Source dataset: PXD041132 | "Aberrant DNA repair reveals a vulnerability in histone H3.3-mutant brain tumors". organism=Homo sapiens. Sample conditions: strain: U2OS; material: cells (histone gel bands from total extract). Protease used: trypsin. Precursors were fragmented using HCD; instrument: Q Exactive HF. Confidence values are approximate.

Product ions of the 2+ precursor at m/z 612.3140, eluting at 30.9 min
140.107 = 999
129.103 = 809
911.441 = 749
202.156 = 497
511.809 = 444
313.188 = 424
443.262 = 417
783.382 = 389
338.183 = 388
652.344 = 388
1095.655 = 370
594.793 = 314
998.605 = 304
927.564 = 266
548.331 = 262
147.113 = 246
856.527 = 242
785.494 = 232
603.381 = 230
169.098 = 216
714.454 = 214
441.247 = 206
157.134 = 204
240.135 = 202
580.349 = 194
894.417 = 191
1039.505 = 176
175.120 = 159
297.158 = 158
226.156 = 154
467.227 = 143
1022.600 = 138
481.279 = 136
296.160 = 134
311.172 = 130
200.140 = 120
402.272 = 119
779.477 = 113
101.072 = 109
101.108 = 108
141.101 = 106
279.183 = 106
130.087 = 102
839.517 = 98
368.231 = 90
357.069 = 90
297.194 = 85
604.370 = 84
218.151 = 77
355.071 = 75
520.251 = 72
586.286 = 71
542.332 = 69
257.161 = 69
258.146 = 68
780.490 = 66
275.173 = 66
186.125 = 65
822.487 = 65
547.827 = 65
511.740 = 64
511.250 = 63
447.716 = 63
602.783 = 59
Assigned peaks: y1 = 175.12, y2 = 338.18, y3 = 467.23, y5 = 652.34, y6 = 783.38, y7 = 911.44, y8 = 1039.51, y8++ = 520.25, b2 = 313.19, b3 = 441.25, y7-NH3 = 894.42, y7-NH3++ = 447.72, y8-H2O++ = 511.25, y8-NH3++ = 511.74, b2-NH3 = 296.16, a1 = 157.13, Imm-Q = 101.07, Imm-K = 101.11
Match: K[Propionyl]QQMGKEYR
Chance of being right: 0.90
Mods: propionylation on K1 | Calculated mass: 1222.6128 Da | Mass error: +0.5 ppm | Share of listed intensity explained: 31% | Protein: 14-3-3 protein beta/alpha (YWHAB, P31946) | Species: Homo sapiens | Order not fixed by the main ion series: G5-K6